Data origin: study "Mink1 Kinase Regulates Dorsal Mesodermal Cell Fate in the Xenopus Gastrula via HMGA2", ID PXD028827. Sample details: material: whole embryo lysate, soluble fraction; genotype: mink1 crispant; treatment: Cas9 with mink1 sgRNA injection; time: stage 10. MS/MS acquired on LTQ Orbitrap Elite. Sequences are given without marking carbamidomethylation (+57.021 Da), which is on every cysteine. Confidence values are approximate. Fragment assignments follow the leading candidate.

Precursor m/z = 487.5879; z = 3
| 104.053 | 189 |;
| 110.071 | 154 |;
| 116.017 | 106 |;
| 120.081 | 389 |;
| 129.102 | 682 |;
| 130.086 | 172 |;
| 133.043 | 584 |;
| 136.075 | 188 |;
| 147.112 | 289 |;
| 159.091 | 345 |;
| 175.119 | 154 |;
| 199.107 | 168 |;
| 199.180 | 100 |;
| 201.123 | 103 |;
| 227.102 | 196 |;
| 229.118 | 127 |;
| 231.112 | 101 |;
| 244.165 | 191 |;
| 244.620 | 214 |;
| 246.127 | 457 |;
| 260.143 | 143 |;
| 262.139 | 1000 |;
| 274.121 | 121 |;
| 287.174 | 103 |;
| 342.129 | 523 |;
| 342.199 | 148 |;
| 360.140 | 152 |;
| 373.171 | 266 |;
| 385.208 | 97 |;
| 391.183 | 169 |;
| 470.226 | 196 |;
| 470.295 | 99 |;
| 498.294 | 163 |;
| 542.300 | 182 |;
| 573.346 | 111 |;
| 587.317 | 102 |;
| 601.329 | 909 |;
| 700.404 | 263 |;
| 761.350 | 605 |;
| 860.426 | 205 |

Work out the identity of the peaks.
147.112 is y1, 262.139 is y2, 391.183 is y3, 244.620 is y4++, 761.350 is y6, 260.143 is b2, 601.329 is b5, 700.404 is b6, 860.426 is b7, 129.102 is y1-H2O, 130.086 is y1-NH3, 373.171 is y3-H2O, 470.226 is y4-H2O, 342.199 is b6-NH3++, 573.346 is a5, 199.107 is internal PE-CO, 201.123 is internal LD-CO, 227.102 is internal PE, 229.118 is internal LD, 246.127 is internal CL-CO, 274.121 is internal CL, 342.129 is internal PED, 470.295 is internal KLDI, 104.053 is Imm-M, 133.043 is Imm-C(cam)

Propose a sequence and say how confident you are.
MKLDIVCLPEDK - near certain, 99%

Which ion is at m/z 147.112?
The ion y1 accounts for m/z 147.112: the last residue (K), charge 1+.

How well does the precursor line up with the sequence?
From the calculated m/z, 487.5878, an error of +0.3 ppm follows.

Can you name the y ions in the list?
y1, y2, y3, y4 and y6.